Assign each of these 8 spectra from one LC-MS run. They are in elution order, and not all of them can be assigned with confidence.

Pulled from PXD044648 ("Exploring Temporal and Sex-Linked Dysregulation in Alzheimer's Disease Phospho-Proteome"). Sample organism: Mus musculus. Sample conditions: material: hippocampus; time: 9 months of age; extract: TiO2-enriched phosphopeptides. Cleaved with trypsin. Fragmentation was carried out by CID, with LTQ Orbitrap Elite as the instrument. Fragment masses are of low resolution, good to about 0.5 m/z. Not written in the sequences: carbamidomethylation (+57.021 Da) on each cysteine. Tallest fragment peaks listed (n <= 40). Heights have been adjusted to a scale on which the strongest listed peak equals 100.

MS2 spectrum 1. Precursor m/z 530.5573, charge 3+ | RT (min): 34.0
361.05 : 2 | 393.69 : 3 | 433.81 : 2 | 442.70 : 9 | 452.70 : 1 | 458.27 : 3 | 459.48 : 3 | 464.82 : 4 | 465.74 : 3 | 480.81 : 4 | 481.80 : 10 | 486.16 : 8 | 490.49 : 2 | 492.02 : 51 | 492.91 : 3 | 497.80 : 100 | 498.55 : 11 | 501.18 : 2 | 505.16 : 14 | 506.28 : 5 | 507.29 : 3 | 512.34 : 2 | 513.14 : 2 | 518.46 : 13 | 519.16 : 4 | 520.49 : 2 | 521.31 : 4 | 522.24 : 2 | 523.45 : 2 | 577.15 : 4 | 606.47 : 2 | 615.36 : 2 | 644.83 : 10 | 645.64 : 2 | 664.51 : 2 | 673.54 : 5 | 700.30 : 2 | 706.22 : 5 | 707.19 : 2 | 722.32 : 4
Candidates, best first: {"DKKES(ph)TDESEVDK": "50%", "DKKEST(ph)DESEVDK": "50%"}
The fragments leave the site open.
Protein: Leucine-rich repeat-containing protein 7 (Lrrc7, Q80TE7) | Observed mass: 1588.650 Da
Fragment ions, assuming the first:
361.05 : 2 (?) | 393.69 : 3 (b(7)-H3PO4(2+)) | 433.81 : 2 (?) | 442.70 : 9 (b(7)(2+)) | 452.70 : 1 (?) | 458.27 : 3 (b(8)-H3PO4(2+)) | 459.48 : 3 (?) | 464.82 : 4 (?) | 465.74 : 3 (?) | 480.81 : 4 (?) | 481.80 : 10 (?) | 486.16 : 8 (?) | 490.49 : 2 (?) | 492.02 : 51 (?) | 492.91 : 3 (?) | 497.80 : 100 (precursor-H3PO4(3+)) | 498.55 : 11 (?) | 501.18 : 2 (b(4)) | 505.16 : 14 (?) | 506.28 : 5 (?) | 507.29 : 3 (?) | 512.34 : 2 (?) | 513.14 : 2 (?) | 518.46 : 13 (?) | 519.16 : 4 (?) | 520.49 : 2 (?) | 521.31 : 4 (?) | 522.24 : 2 (?) | 523.45 : 2 (?) | 577.15 : 4 (y(5)) | 606.47 : 2 (?) | 615.36 : 2 (?) | 644.83 : 10 (?) | 645.64 : 2 (?) | 664.51 : 2 (?) | 673.54 : 5 (?) | 700.30 : 2 (?) | 706.22 : 5 (y(6)) | 707.19 : 2 (y(6)+i) | 722.32 : 4 (b(12)(2+))

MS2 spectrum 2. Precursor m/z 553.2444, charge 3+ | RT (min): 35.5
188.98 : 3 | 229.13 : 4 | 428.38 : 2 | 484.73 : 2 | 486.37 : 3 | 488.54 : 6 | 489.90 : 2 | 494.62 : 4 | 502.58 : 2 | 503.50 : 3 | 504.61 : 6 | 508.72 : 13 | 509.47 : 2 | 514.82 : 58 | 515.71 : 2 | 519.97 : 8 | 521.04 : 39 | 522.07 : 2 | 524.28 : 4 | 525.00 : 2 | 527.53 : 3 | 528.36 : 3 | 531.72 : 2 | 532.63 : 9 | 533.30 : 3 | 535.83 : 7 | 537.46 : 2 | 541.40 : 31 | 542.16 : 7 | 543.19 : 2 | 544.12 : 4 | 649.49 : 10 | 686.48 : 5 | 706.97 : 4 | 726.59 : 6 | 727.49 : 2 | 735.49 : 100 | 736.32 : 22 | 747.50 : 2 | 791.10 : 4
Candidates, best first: {"STGDSQNLGSSS(ph)PGRK": "35%", "STGDSQNLGS(ph)SSPGRK": "30%", "STGDSQNLGSS(ph)SPGRK": "25%"}
The fragments leave the site open.
Protein: Growth arrest-specific protein 7 (Gas7, Q60780) | Observed mass: 1656.711 Da
Fragment ions, assuming the first:
188.98 : 3 (b(2)) | 229.13 : 4 (?) | 428.38 : 2 (?) | 484.73 : 2 (?) | 486.37 : 3 (?) | 488.54 : 6 (?) | 489.90 : 2 (?) | 494.62 : 4 (?) | 502.58 : 2 (?) | 503.50 : 3 (?) | 504.61 : 6 (?) | 508.72 : 13 (b(11)-H2O(2+)) | 509.47 : 2 (?) | 514.82 : 58 (?) | 515.71 : 2 (?) | 519.97 : 8 (?) | 521.04 : 39 (precursor-H3PO4(3+)) | 522.07 : 2 (?) | 524.28 : 4 (?) | 525.00 : 2 (?) | 527.53 : 3 (?) | 528.36 : 3 (?) | 531.72 : 2 (?) | 532.63 : 9 (y(10)-H2O(2+)) | 533.30 : 3 (?) | 535.83 : 7 (?) | 537.46 : 2 (?) | 541.40 : 31 (y(10)(2+)) | 542.16 : 7 (?) | 543.19 : 2 (?) | 544.12 : 4 (?) | 649.49 : 10 (y(12)(2+)) | 686.48 : 5 (y(14)-H3PO4(2+)) | 706.97 : 4 (y(13)(2+)) | 726.59 : 6 (?) | 727.49 : 2 (?) | 735.49 : 100 (y(14)(2+)) | 736.32 : 22 (?) | 747.50 : 2 (?) | 791.10 : 4 (?)

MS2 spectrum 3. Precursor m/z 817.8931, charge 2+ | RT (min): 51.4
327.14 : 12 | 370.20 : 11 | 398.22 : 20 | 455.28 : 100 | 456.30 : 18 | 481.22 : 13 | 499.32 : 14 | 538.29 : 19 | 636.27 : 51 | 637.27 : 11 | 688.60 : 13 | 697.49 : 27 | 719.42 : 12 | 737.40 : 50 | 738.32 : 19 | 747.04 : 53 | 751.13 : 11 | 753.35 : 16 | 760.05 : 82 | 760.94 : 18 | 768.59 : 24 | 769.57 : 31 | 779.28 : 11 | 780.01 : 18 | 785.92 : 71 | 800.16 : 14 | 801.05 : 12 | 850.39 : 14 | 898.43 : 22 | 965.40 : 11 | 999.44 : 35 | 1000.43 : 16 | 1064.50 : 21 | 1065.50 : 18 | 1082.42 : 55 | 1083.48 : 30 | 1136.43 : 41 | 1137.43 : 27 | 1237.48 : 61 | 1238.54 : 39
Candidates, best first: {"AAVGVTGNDITT(ph)PPNK": "99%"}
Modified residues: phosphorylation on T12 | Error: +0.2 ppm | Protein: Microtubule-associated protein 4 (Map4, P27546) | Observed mass: 1633.772 Da
Fragment ions:
327.14 : 12 (?) | 370.20 : 11 (a(5)) | 398.22 : 20 (b(5)) | 455.28 : 100 (y(4)) | 456.30 : 18 (y(4)+i) | 481.22 : 13 (b(6)-H2O) | 499.32 : 14 (b(6)) | 538.29 : 19 (y(5)-H3PO4 or b(7)-H2O) | 636.27 : 51 (y(5)) | 637.27 : 11 (y(5)+i) | 688.60 : 13 (?) | 697.49 : 27 (y(13)(2+)) | 719.42 : 12 (?) | 737.40 : 50 (y(6)) | 738.32 : 19 (y(6)+i) | 747.04 : 53 (y(14)(2+)) | 751.13 : 11 (?) | 753.35 : 16 (?) | 760.05 : 82 (?) | 760.94 : 18 (?) | 768.59 : 24 (?) | 769.57 : 31 (?) | 779.28 : 11 (?) | 780.01 : 18 (?) | 785.92 : 71 (?) | 800.16 : 14 (?) | 801.05 : 12 (?) | 850.39 : 14 (y(7)) | 898.43 : 22 (b(10)) | 965.40 : 11 (y(8)) | 999.44 : 35 (b(11)) | 1000.43 : 16 (b(11)+i) | 1064.50 : 21 (?) | 1065.50 : 18 (?) | 1082.42 : 55 (b(12)-H3PO4) | 1083.48 : 30 (b(12)-H3PO4+i) | 1136.43 : 41 (y(10)) | 1137.43 : 27 (y(10)+i) | 1237.48 : 61 (y(11)) | 1238.54 : 39 (y(11)+i)

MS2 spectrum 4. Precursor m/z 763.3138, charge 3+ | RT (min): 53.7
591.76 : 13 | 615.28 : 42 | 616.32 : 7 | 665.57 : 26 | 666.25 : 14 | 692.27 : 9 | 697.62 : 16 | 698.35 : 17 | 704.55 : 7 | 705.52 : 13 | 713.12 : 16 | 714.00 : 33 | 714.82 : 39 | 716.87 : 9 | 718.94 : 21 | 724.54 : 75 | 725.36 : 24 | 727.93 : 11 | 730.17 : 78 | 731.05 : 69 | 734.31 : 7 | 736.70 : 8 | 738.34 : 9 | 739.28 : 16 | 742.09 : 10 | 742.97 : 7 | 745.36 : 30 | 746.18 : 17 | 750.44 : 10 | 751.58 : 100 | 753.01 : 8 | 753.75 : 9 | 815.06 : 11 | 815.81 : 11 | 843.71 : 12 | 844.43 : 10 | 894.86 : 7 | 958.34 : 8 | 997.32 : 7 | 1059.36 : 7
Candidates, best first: {"EENQTGPTTTPS(ph)DTQDLDMK": "55%", "EENQTGPTTTPSDT(ph)QDLDMK": "30%", "EENQTGPTTT(ph)PSDTQDLDMK": "5%"}
The fragments leave the site open.
Protein: Paralemmin-1 (Palm, Q9Z0P4) | Observed mass: 2286.920 Da
Fragment ions, assuming the first:
591.76 : 13 (?) | 615.28 : 42 (y(10)(2+)) | 616.32 : 7 (?) | 665.57 : 26 (?) | 666.25 : 14 (y(11)(2+)) | 692.27 : 9 (?) | 697.62 : 16 (?) | 698.35 : 17 (?) | 704.55 : 7 (?) | 705.52 : 13 (?) | 713.12 : 16 (?) | 714.00 : 33 (?) | 714.82 : 39 (?) | 716.87 : 9 (?) | 718.94 : 21 (?) | 724.54 : 75 (?) | 725.36 : 24 (?) | 727.93 : 11 (?) | 730.17 : 78 (?) | 731.05 : 69 (?) | 734.31 : 7 (?) | 736.70 : 8 (?) | 738.34 : 9 (b(7)-H2O) | 739.28 : 16 (b(7)-NH3) | 742.09 : 10 (?) | 742.97 : 7 (?) | 745.36 : 30 (?) | 746.18 : 17 (?) | 750.44 : 10 (?) | 751.58 : 100 (?) | 753.01 : 8 (?) | 753.75 : 9 (?) | 815.06 : 11 (?) | 815.81 : 11 (y(14)(2+)) | 843.71 : 12 (y(15)(2+)) | 844.43 : 10 (?) | 894.86 : 7 (y(16)(2+)) | 958.34 : 8 (b(9) or y(17)(2+)) | 997.32 : 7 (?) | 1059.36 : 7 (b(10))

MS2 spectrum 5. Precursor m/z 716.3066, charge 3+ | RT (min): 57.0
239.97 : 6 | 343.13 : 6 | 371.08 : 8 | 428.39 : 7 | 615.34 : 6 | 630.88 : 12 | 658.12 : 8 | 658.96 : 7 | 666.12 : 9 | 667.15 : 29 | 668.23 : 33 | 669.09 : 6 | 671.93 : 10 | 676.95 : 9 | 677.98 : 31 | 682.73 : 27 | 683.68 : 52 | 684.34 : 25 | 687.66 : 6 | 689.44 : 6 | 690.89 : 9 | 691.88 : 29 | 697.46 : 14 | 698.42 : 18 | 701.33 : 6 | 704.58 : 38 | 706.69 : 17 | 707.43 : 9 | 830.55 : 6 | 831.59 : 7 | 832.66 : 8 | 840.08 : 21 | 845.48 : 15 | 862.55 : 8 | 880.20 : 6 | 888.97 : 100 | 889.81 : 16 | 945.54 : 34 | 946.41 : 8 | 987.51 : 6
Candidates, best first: {"GSLIST(ph)DSGNS(ph)LPDRNPEK": "40%", "GSLIS(ph)TDSGNS(ph)LPDRNPEK": "15%", "GSLIST(ph)DS(ph)GNSLPDRNPEK": "15%", "GSLIS(ph)TDS(ph)GNSLPDRNPEK": "5%", "other": "25%"}
The fragments leave the site open.
Observed mass: 2145.898 Da
Fragment ions, assuming the first:
239.97 : 6 (?) | 343.13 : 6 (?) | 371.08 : 8 (b(4)) | 428.39 : 7 (y(7)(2+)) | 615.34 : 6 (?) | 630.88 : 12 (y(16)(3+)) | 658.12 : 8 (?) | 658.96 : 7 (?) | 666.12 : 9 (?) | 667.15 : 29 (?) | 668.23 : 33 (y(17)(3+)) | 669.09 : 6 (?) | 671.93 : 10 (?) | 676.95 : 9 (?) | 677.98 : 31 (?) | 682.73 : 27 (?) | 683.68 : 52 (precursor-H3PO4(3+)) | 684.34 : 25 (?) | 687.66 : 6 (?) | 689.44 : 6 (?) | 690.89 : 9 (?) | 691.88 : 29 (?) | 697.46 : 14 (y(12)(2+) or y(18)(3+)) | 698.42 : 18 (?) | 701.33 : 6 (?) | 704.58 : 38 (?) | 706.69 : 17 (?) | 707.43 : 9 (?) | 830.55 : 6 (?) | 831.59 : 7 (?) | 832.66 : 8 (?) | 840.08 : 21 (y(15)-H3PO4(2+)) | 845.48 : 15 (y(14)(2+)) | 862.55 : 8 (?) | 880.20 : 6 (?) | 888.97 : 100 (y(15)(2+)) | 889.81 : 16 (?) | 945.54 : 34 (y(16)(2+)) | 946.41 : 8 (?) | 987.51 : 6 (?)

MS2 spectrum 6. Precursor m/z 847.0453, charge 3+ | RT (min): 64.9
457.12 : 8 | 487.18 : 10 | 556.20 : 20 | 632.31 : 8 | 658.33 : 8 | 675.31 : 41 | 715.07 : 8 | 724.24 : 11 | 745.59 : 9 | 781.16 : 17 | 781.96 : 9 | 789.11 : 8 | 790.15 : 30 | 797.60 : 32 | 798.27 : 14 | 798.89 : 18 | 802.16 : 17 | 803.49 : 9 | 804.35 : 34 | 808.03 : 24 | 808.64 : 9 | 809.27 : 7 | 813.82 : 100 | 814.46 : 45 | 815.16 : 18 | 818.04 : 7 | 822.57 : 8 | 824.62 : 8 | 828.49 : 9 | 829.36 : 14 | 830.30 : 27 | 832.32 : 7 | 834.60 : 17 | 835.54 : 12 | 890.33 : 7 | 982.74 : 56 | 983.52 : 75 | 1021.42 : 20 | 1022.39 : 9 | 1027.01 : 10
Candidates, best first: {"LSPEEPAPEAPETPET(ph)PEAPGGSAV": "35%", "LSPEEPAPEAPET(ph)PETPEAPGGSAV": "25%", "other": "40%"}
The fragments leave the site open.
Observed mass: 2538.114 Da
Fragment ions, assuming the first:
457.12 : 8 (?) | 487.18 : 10 (y(6)) | 556.20 : 20 (b(5)) | 632.31 : 8 (?) | 658.33 : 8 (?) | 675.31 : 41 (b(13)(2+)) | 715.07 : 8 (?) | 724.24 : 11 (b(7)) | 745.59 : 9 (?) | 781.16 : 17 (?) | 781.96 : 9 (?) | 789.11 : 8 (?) | 790.15 : 30 (?) | 797.60 : 32 (?) | 798.27 : 14 (?) | 798.89 : 18 (?) | 802.16 : 17 (?) | 803.49 : 9 (?) | 804.35 : 34 (?) | 808.03 : 24 (?) | 808.64 : 9 (?) | 809.27 : 7 (?) | 813.82 : 100 (?) | 814.46 : 45 (precursor-H3PO4(3+)) | 815.16 : 18 (?) | 818.04 : 7 (?) | 822.57 : 8 (?) | 824.62 : 8 (?) | 828.49 : 9 (?) | 829.36 : 14 (b(16)-H3PO4(2+)) | 830.30 : 27 (?) | 832.32 : 7 (?) | 834.60 : 17 (?) | 835.54 : 12 (?) | 890.33 : 7 (?) | 982.74 : 56 (?) | 983.52 : 75 (?) | 1021.42 : 20 (b(10)) | 1022.39 : 9 (b(10)+i) | 1027.01 : 10 (?)

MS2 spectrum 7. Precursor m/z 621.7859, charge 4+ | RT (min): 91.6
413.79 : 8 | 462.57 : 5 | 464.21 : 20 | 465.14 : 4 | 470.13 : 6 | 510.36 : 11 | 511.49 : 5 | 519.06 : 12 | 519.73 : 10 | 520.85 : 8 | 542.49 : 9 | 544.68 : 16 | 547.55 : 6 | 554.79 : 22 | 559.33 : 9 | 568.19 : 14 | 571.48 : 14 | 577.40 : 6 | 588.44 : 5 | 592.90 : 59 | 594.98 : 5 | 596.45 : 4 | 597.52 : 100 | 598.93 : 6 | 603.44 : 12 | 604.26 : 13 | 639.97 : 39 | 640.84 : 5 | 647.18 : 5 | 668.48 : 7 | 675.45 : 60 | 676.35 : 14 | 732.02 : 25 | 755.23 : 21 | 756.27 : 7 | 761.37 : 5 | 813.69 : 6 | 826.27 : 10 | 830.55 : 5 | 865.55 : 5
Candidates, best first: {"TFCGT(ph)PDYIAPEIIAYQPYGK": "65%", "T(ph)FCGTPDYIAPEIIAYQPYGK": "25%"}
The fragments leave the site open.
Observed mass: 2483.114 Da
Fragment ions, assuming the first:
413.79 : 8 (y(7)(2+)) | 462.57 : 5 (?) | 464.21 : 20 (y(4)) | 465.14 : 4 (y(4)+i) | 470.13 : 6 (?) | 510.36 : 11 (?) | 511.49 : 5 (?) | 519.06 : 12 (?) | 519.73 : 10 (?) | 520.85 : 8 (?) | 542.49 : 9 (?) | 544.68 : 16 (?) | 547.55 : 6 (?) | 554.79 : 22 (b(10)-H3PO4(2+)) | 559.33 : 9 (?) | 568.19 : 14 (?) | 571.48 : 14 (?) | 577.40 : 6 (?) | 588.44 : 5 (?) | 592.90 : 59 (?) | 594.98 : 5 (?) | 596.45 : 4 (?) | 597.52 : 100 (precursor-H3PO4(4+)) | 598.93 : 6 (?) | 603.44 : 12 (b(11)-H3PO4(2+) or b(10)(2+)) | 604.26 : 13 (?) | 639.97 : 39 (y(11)(2+)) | 640.84 : 5 (?) | 647.18 : 5 (b(5)) | 668.48 : 7 (?) | 675.45 : 60 (y(12)(2+)) | 676.35 : 14 (?) | 732.02 : 25 (y(13)(2+)) | 755.23 : 21 (y(6)) | 756.27 : 7 (y(6)+i) | 761.37 : 5 (?) | 813.69 : 6 (?) | 826.27 : 10 (y(7)) | 830.55 : 5 (?) | 865.55 : 5 (?)

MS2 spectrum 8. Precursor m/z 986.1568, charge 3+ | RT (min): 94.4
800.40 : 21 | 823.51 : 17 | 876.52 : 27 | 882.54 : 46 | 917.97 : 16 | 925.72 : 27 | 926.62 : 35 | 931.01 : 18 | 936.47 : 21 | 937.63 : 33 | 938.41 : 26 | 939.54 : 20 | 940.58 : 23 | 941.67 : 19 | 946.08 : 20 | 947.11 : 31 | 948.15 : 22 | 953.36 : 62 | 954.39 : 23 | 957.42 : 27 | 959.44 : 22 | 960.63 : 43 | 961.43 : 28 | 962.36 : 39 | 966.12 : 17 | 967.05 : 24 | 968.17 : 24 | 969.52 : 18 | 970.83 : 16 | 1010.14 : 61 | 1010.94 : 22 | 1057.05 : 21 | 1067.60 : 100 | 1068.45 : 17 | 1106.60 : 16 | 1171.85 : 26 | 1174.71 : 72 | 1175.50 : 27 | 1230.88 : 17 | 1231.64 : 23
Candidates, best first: {"ADLPVITIDPASPQS(ph)PESVDLVNEELK": "75%", "ADLPVITIDPASPQSPES(ph)VDLVNEELK": "10%", "ADLPVITIDPAS(ph)PQSPESVDLVNEELK": "5%"}
The fragments leave the site open.
Protein: Sodium/hydrogen exchanger 1 (Slc9a1, Q61165) | Observed mass: 2955.449 Da
Fragment ions, assuming the first:
800.40 : 21 (?) | 823.51 : 17 (b(8)) | 876.52 : 27 (?) | 882.54 : 46 (y(15)(2+)) | 917.97 : 16 (?) | 925.72 : 27 (?) | 926.62 : 35 (?) | 931.01 : 18 (?) | 936.47 : 21 (?) | 937.63 : 33 (?) | 938.41 : 26 (?) | 939.54 : 20 (?) | 940.58 : 23 (?) | 941.67 : 19 (?) | 946.08 : 20 (?) | 947.11 : 31 (?) | 948.15 : 22 (?) | 953.36 : 62 (precursor-H3PO4(3+)) | 954.39 : 23 (?) | 957.42 : 27 (?) | 959.44 : 22 (y(8)) | 960.63 : 43 (?) | 961.43 : 28 (?) | 962.36 : 39 (?) | 966.12 : 17 (?) | 967.05 : 24 (?) | 968.17 : 24 (?) | 969.52 : 18 (?) | 970.83 : 16 (?) | 1010.14 : 61 (y(18)(2+)) | 1010.94 : 22 (?) | 1057.05 : 21 (b(20)(2+)) | 1067.60 : 100 (y(19)(2+)) | 1068.45 : 17 (?) | 1106.60 : 16 (b(11)) | 1171.85 : 26 (?) | 1174.71 : 72 (y(21)(2+)) | 1175.50 : 27 (?) | 1230.88 : 17 (?) | 1231.64 : 23 (?)